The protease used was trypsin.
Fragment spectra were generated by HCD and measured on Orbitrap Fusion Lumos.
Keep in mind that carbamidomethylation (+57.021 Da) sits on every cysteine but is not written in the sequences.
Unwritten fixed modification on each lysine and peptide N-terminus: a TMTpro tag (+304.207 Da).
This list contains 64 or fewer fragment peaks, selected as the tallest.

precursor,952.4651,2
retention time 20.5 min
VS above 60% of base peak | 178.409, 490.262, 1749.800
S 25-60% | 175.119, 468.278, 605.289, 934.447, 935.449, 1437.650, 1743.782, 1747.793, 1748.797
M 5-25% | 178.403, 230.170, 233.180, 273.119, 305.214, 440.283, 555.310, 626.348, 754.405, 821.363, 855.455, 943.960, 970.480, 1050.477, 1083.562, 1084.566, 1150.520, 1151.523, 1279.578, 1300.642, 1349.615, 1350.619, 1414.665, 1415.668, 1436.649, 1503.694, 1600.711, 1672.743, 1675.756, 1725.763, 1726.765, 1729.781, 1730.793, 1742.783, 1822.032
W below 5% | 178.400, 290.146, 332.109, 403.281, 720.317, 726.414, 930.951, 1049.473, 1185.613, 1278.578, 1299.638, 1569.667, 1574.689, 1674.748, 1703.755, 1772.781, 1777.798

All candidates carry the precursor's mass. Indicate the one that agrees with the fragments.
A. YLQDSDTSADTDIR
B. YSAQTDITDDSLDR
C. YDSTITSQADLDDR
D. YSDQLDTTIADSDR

B; YSAQTDITDDSLDR.

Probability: 99%
Fragment assignments: 175.119 (y1+); 290.146 (y2+); 490.262 (y4+); 605.289 (y5+); 720.317 (y6+); 821.363 (y7+); 934.447 (y8+); 1049.473 (y9+); 1150.520 (y10+); 1278.578 (y11+); 1349.615 (y12+); 1436.649 (y13+); 468.278 (b1+); 555.310 (b2+); 626.348 (b3+); 754.405 (b4+); 855.455 (b5+); 970.480 (b6+); 1083.562 (b7+); 1299.638 (b9+); 1414.665 (b10+); 273.119 (y2-NH3+); 440.283 (a1+); 726.414 (a4+); 332.109 (int(TDD)); 305.214 (cleaved tag); 935.449 (y8+ M+1); 1084.566 (b7+ M+1)